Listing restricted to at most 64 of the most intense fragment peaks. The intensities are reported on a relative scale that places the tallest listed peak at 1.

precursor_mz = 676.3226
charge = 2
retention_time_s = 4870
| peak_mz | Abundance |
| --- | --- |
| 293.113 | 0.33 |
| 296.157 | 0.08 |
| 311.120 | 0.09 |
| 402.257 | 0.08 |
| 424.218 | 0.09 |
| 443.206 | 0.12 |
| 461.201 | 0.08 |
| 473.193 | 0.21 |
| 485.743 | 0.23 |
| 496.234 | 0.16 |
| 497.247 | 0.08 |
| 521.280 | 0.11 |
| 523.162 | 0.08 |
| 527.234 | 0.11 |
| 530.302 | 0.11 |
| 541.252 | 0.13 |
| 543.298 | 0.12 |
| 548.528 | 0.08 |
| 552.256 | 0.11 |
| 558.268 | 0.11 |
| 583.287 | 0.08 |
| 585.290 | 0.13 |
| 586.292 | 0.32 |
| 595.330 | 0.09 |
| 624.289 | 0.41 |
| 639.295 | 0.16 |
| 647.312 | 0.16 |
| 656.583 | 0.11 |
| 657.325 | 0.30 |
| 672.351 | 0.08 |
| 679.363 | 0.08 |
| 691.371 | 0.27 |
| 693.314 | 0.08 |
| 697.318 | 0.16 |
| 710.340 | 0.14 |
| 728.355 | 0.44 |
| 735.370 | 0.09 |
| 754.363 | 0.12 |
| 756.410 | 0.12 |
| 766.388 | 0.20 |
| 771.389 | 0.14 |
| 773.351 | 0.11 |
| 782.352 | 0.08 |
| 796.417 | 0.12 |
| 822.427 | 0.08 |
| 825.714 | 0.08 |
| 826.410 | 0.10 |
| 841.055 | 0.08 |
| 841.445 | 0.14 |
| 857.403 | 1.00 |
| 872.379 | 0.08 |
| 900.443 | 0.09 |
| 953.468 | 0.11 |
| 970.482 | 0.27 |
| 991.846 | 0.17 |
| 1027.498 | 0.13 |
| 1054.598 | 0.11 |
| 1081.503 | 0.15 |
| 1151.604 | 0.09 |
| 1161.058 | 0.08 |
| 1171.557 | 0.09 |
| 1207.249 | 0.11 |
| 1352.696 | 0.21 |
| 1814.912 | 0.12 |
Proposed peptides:
1. SQEQLAAELAEY | 0.99
Mods: none
Elemental formula: C58H90N14O23
Theoretical neutral mass: 1350.6303 Da
Bond coverage: 7 of 11
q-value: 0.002
Source protein: Ezrin (EZR, P15311)
Measured neutral mass: 1350.631 Da
Specificity: one end was not made by the enzyme
Assigned peaks: y2 = 311.120; y5 = 624.289; b4 = 473.193; b5 = 586.292; b6 = 657.325; b7 = 728.355; b8 = 857.403; b9 = 970.482; y2-H2O = 293.113; b7-H2O = 710.340; b9-NH3 = 953.468

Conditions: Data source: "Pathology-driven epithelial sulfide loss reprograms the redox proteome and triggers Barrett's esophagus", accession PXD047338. Material from Homo sapiens was analysed. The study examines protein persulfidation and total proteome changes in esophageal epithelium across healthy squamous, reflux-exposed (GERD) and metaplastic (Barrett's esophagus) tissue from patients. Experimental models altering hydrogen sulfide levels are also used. Sample conditions: material: esophageal biopsy. The protease used was trypsin. The instrument was timsTOF Pro 2.